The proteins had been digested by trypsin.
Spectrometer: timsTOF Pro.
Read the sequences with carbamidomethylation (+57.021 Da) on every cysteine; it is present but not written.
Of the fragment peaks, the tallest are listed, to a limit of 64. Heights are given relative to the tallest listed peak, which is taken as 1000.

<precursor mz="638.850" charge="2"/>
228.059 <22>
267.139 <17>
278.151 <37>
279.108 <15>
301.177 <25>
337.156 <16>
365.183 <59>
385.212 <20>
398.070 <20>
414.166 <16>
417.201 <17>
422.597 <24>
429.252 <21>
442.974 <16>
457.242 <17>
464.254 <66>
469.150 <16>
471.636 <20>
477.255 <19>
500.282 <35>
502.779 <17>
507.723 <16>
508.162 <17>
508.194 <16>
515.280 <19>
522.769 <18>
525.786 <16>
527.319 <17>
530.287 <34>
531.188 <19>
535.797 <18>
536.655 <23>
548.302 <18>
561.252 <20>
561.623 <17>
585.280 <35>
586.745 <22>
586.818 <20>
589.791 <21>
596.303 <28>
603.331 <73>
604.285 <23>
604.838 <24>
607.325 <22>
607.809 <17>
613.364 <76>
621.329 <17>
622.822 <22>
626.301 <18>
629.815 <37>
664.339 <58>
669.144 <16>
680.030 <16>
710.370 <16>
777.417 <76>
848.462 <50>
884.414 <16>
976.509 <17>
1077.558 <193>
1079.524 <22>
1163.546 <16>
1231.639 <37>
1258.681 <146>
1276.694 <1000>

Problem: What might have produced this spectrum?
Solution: AKTQALAEVSMK (99%)

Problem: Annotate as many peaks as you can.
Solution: 278.15 y(2), 365.18 y(3), 429.25 b(4), 464.25 y(4), 500.28 b(5), 530.29 y(10)-H2O++, 603.33 y(11)++, 613.36 b(6), 664.34 y(6), 777.42 y(7), 848.46 y(8), 976.51 y(9), 1077.56 y(10), 1276.69 p

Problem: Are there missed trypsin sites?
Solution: 1 left uncut: after K2.